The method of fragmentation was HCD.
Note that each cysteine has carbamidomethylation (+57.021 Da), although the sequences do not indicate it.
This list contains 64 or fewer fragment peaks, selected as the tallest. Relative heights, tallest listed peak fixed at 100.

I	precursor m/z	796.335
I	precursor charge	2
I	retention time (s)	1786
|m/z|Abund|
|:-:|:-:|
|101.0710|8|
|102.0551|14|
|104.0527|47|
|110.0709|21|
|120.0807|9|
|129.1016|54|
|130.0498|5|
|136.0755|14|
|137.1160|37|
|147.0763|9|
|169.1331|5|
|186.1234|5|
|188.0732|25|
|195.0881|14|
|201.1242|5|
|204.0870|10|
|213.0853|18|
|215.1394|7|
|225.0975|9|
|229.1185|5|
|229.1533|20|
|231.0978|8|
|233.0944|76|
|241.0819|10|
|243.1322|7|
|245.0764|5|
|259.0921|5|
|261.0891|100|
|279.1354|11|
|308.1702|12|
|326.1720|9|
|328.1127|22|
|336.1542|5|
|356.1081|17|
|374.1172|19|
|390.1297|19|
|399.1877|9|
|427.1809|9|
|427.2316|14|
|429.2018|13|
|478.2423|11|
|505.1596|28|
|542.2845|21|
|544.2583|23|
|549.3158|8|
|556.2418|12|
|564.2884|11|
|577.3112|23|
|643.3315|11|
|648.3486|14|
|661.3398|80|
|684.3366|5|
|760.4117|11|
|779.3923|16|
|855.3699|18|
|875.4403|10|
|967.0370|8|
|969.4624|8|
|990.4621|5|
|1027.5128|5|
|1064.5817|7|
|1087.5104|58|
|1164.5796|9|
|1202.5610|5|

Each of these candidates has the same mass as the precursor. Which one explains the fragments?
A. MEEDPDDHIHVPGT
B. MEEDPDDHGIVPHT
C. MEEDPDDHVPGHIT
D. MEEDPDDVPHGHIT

Selected: D, MEEDPDDVPHGHIT. Compare the matched b and y ions: 9 for A, 9 for B, 10 for C and 12 for D.

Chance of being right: 99%
Fragment matches: 427.2316 [y4], 564.2884 [y5 +H], 661.3398 [y6 +P], 760.4117 [y7 +V], 875.4403 [y8 +D], 990.4621 [y9 +D], 1087.5104 [y10 +P], 544.2583 [y10(2+)], 1202.5610 [y11 +D], 261.0891 [b2 +ME], 390.1297 [b3 +E], 505.1596 [b4 +D], 102.0551 [y1-18], 215.1394 [y2-18], 643.3315 [y6-18], 233.0944 [a2], 195.0881 [HG internal], 213.0853 [DP internal], 231.0978 [EE-28 internal], 241.0819 [EE-18 internal], 245.0764 [ED internal], 259.0921 [EE internal], 308.1702 [GHI internal], 328.1127 [DPD internal], 356.1081 [EED-18 internal], 374.1172 [EED internal], 427.1809 [PDDV internal], 429.2018 [PHGH internal], 542.2845 [PHGHI internal], 104.0527 [Imm-M], 110.0709 [Imm-H]